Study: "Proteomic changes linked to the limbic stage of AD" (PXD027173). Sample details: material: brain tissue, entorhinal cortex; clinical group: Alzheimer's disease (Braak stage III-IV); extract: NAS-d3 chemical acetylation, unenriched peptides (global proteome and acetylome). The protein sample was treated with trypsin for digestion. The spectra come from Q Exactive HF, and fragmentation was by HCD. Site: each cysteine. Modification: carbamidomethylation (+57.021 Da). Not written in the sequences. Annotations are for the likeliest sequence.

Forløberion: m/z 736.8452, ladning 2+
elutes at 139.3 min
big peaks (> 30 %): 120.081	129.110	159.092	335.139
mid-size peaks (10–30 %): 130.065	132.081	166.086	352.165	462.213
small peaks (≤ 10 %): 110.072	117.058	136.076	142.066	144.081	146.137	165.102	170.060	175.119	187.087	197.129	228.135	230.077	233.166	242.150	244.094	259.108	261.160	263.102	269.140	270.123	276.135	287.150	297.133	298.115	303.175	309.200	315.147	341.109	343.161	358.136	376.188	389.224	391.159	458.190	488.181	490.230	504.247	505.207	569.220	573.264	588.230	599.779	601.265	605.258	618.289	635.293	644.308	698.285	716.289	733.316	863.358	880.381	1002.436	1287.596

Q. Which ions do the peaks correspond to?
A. 120.081 -> imm. F; 159.092 -> imm. W; 166.086 -> y1+; 228.135 -> int NL; 230.077 -> int DN; 233.166 -> int FI-CO; 242.150 -> int IQ; 244.094 -> int QD; 259.108 -> b2-NH3+; 261.160 -> int FI; 263.102 -> int DF; 276.135 -> b2+; 287.150 -> int QW-CO; 315.147 -> int QW; 343.161 -> int DNL; 352.165 -> y2+; 358.136 -> int QDN; 376.188 -> int LDF; 391.159 -> b3+; 458.190 -> int DNLD; 462.213 -> y3-H2O+; 488.181 -> b4-NH3+; 490.230 -> int NLDF; 504.247 -> int DFIQ; 505.207 -> b4+; 601.265 -> b5-NH3+; 618.289 -> b5+; 716.289 -> b6-NH3+; 733.316 -> b6+; 863.358 -> b7-NH3+; 880.381 -> b7+

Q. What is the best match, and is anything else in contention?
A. FQDNLDFIQWF
P(correct): 0.99

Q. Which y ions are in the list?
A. y1 and y2.